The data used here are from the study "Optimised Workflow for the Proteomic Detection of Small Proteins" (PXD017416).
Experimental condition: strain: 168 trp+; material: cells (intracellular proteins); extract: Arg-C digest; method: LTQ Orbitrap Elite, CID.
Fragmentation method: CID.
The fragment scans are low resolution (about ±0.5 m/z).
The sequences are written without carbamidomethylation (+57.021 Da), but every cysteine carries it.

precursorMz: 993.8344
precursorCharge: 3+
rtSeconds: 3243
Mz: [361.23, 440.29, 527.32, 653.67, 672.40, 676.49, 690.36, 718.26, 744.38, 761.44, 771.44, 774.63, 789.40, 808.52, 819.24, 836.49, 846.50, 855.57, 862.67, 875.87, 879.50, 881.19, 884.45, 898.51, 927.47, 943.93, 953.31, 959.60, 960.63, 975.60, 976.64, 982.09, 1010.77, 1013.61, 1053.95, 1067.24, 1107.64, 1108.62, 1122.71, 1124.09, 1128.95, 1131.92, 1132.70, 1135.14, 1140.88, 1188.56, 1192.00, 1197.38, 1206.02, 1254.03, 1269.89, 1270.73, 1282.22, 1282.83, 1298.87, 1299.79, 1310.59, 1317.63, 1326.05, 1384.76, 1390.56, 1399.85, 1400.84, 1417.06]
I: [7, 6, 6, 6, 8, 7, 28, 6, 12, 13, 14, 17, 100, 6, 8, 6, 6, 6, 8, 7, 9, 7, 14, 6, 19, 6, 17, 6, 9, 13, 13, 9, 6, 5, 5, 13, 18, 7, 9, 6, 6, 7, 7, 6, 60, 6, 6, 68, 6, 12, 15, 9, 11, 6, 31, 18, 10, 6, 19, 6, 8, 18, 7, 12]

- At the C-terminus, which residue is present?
  The residue is arginine (R).

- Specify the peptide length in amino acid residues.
  Its length is 29 residues.

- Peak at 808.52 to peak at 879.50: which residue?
  Taking the difference yields 70.98, in agreement with alanine (A), residue mass 71.04.

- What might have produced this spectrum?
  #1 AEESGIIFIDEIDKIAKNGGASSSADVSR (99%)

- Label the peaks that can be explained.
  361.23 y3 | 808.52 y8 | 879.50 y9 | 440.29 y9++ | 1107.64 y12 | 774.63 y16++ | 953.31 y19++ | 1010.77 y20++ | 1067.24 y21++ | 1140.88 y22++ | 1197.38 y23++ | 1254.03 y24++ | 1282.22 y25++ | 1326.05 y26++ | 884.45 y26+++ | 927.47 y27+++ | 960.63 b9 | 1317.63 b12 | 1310.59 b26++ | 975.60 y11-H2O | 1013.61 b19-H2O++ | 672.40 a7 | 1108.62 y12 isotope

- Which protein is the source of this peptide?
  ATP-dependent protease ATPase subunit ClpY (clpY, P39778), residues 270 to 298.

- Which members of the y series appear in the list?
  y3, y8, y9, y12, y16, y19, y20, y21, y22, y23, y24, y25, y26 and y27.

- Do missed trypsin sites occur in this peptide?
  2 skipped, after K14 and K17.

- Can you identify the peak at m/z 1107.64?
  The ion at m/z 1107.64 is y12, corresponding to the last 12 residues (NGGASSSADVSR), charge 1+.